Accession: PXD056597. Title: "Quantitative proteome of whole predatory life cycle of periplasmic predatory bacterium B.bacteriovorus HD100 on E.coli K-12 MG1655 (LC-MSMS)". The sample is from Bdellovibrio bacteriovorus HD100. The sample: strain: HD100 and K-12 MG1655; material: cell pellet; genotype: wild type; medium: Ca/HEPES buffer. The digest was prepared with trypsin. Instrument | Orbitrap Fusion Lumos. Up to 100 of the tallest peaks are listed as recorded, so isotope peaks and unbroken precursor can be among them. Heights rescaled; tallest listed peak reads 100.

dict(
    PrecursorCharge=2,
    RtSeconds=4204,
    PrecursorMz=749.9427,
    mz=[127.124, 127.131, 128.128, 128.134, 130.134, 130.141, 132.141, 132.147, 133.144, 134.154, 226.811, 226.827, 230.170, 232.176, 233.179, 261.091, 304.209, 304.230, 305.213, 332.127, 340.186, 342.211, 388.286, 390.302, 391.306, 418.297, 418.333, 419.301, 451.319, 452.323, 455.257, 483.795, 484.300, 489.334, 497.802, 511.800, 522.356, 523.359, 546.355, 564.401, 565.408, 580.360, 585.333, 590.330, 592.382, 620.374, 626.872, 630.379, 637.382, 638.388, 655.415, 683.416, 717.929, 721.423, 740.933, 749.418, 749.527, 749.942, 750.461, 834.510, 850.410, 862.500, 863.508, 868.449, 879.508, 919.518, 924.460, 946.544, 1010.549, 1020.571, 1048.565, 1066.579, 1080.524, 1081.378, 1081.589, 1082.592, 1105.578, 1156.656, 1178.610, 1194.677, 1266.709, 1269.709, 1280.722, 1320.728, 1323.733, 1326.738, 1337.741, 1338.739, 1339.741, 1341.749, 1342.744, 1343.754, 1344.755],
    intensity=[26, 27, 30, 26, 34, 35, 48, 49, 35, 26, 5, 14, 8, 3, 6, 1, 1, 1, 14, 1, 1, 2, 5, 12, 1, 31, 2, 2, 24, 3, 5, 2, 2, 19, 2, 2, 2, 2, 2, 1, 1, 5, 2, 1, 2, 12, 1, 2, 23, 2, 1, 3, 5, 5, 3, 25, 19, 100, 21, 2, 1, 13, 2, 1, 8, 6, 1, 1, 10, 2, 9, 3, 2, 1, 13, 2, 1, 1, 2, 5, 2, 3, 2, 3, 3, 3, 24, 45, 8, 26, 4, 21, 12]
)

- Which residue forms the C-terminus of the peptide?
  Lysine, K.

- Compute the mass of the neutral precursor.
  1497.871 Da, calculated as (m/z − 1.00728) × 2.

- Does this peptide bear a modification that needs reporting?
  Yes, the peptide carries a TMTpro tag on the N-terminus and a TMTpro tag on K8.

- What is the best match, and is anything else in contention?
  [TMTpro]-LAMELGEK[TMTpro] (confidence 0.98)

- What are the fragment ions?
  y1 +K[TMTpro] 451.319
y2 +E 580.360
y3 +G 637.382
y5 +EL 879.508
y6 +M 1010.549
y7 +A 1081.589
b1 +[TMTpro]-L 418.297
b2 +A 489.334
b3 +M 620.374
b5 +EL 862.500
b6 +G 919.518
b7 +E 1048.565
a1 390.302
a3 592.382
a5 834.510
a7 1020.571
prec-H2O²⁺ 740.933
prec²⁺ 749.942
internal-ME 261.091
internal-AME 332.127
cleaved tag 305.213
reporter 127.124
reporter 127.131
reporter 128.128
reporter 128.134
reporter 130.134
reporter 130.141
reporter 132.141
reporter 132.147
reporter 133.144
reporter 134.154
a1 isotope 391.306
b1 isotope 419.301
y1 isotope 452.323
y3 isotope 638.388
b5 isotope 863.508
y7 isotope 1082.592

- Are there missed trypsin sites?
  None present.

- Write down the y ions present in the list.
  y1, y2, y3, y5, y6 and y7.

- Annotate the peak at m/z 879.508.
  Peak at m/z 879.508, assigned y5: the last 5 residues (ELGEK), charge 1+.

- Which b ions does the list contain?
  b1, b2, b3, b5, b6 and b7.